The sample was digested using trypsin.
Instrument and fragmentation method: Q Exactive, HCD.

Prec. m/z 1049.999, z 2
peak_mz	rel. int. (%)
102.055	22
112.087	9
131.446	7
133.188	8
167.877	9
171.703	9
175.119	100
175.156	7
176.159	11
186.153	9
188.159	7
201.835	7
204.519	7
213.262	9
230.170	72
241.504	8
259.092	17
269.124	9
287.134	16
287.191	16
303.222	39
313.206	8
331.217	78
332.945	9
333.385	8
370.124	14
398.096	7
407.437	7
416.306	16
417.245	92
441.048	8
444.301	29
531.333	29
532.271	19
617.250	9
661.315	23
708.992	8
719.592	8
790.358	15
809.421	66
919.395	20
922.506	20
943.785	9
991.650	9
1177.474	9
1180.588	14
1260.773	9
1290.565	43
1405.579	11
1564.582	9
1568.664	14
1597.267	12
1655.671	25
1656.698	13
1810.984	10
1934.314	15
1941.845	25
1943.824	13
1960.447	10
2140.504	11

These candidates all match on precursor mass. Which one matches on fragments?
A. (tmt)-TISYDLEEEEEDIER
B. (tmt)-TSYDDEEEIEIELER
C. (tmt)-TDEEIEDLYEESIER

Choose A, (tmt)-TISYDLEEEEEDIER. Totals of matched b and y ions: 16 for A, 3 for B and 3 for C.

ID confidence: very high, 99%
What each peak is: 102.055 (imm E) | 112.087 (imm R-NH3) | 175.119 (y1) | 230.170 (whole tag) | 259.092 (internal EE) | 287.134 (y2-NH3) | 303.222 (a1) | 331.217 (b1) | 416.306 (a2) | 417.245 (y3) | 444.301 (b2) | 531.333 (b3) | 532.271 (y4) | 661.315 (y5) | 790.358 (y6) | 809.421 (b5) | 919.395 (y7) | 922.506 (b6) | 1177.474 (y9) | 1180.588 (b8) | 1290.565 (y10) | 1405.579 (y11) | 1568.664 (y12)